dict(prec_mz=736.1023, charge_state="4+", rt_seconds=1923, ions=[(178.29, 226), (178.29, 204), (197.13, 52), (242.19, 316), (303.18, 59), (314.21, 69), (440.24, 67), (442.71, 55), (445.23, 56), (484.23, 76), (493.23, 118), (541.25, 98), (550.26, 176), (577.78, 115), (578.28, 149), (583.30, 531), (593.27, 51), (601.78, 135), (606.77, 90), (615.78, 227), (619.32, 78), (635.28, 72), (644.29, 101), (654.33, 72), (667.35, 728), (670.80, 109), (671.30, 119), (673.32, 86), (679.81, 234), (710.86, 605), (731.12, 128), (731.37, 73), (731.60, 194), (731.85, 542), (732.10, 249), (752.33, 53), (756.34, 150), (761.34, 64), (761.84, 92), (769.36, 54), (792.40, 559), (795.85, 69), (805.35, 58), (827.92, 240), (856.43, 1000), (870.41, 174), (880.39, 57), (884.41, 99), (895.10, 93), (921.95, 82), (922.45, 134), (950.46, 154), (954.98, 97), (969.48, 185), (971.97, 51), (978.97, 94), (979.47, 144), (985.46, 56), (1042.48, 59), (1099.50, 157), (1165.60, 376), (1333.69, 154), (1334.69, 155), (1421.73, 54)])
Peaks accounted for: y16++ (856.43); y12++ (667.35); y13++ (710.86); y14++ (792.40); prec-NH3++++ (731.85); y10++ (583.30); y10 (1165.60); prec-NH3++++ iso1 (732.10); y15++ (827.92); b15++ (679.81); b13++ (615.78); prec-H2O++++ (731.60); y8 (969.48); b12++ (550.26); y7 (870.41); b12 (1099.50); y12 iso1 (1334.69); y18++ (950.46); y12 (1333.69); y19++ iso1 (979.47); y17++ iso1 (922.45); b15-NH3++ (671.30); b10++ (493.23); b15-H2O++ (670.80); b14++ (644.29); b9 (884.41); b12-H2O++ (541.25); y19++ (978.97); b16++ iso1 (761.84); b13-H2O++ (606.77); b7 (673.32); y17++ (921.95); b10-H2O++ (484.23); b14-H2O++ (635.28); y5 (654.33); b17-H2O++ (795.85); y3 (440.24); b16++ (761.34); b11 (1042.48); y2 (303.18); b10 (985.46); y12+++ (445.23); b9++ (442.71); y6 (769.36); y6-NH3 (752.33); PV internal (197.13)
Proposed peptide: VGDKDTGPNTGGMGAYSPAPVVTDDVHQR (prob. 99%)
Calculated mass: 2940.3672 Da | Precursor mass error: +4.4 ppm | Share of listed intensity explained: 81% | Bond coverage: 17 of 28 | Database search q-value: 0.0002 | From protein: Phosphoribosylamine--glycine ligase (purD, Q8X612) | Protein positions: 218-246 | Organism: Escherichia coli | Residues the ladder does not order: V1-G7, P8-N9, P18-A19, P20-V21, D25-V26, Q28-R29

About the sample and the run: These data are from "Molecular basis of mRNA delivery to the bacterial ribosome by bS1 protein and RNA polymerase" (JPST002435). Taxon: Escherichia coli. Sample details: fraction: peptide SEC fraction 7. The digest was prepared with trypsin. Instrument: Orbitrap Fusion Lumos, HCD.